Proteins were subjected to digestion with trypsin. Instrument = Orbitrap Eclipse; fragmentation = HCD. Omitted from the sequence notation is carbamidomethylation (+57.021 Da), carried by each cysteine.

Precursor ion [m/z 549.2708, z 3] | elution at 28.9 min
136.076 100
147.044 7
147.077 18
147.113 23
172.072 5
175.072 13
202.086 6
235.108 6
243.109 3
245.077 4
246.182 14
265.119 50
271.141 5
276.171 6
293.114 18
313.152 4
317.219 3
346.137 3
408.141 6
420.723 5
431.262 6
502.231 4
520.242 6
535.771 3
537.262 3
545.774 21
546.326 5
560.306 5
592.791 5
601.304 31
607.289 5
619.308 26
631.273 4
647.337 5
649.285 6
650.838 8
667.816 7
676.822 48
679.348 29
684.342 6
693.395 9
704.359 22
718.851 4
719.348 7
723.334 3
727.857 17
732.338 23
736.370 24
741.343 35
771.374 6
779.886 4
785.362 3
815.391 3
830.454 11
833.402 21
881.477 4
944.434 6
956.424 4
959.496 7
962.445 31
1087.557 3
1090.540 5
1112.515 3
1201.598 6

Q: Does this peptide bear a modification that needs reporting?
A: None.

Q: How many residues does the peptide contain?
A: Residue count: 15.

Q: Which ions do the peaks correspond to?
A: a2 (147.077), y1 (147.113), b2 (175.072), y2 (246.182), int(NGV) (271.141), b4 (346.137), y9-NH3(2+) (535.771), y5 (546.326), y10-NH3(2+) (592.791), y10(2+) (601.304), y11(2+) (650.838), y12(2+) (679.348), y6 (693.395), y13-NH3(2+) (727.857), y13(2+) (736.370), b14-H2O(2+) (741.343), y14-NH3(2+) (771.374), y14(2+) (779.886), y7 (830.454), y8 (959.496), y9 (1087.557), y10 (1201.598)

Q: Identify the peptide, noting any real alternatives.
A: SSNGVNQEHFSNVVK
Reliability: 99%

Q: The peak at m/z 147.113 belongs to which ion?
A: The peak at m/z 147.113 is assigned to y1, which represents the last residue (K), charge 1+.

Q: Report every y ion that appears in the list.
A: y1, y2, y5, y6, y7, y8, y9, y10, y11, y12, y13 and y14.

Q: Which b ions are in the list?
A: b2 and b4.

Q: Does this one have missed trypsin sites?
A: No site was missed.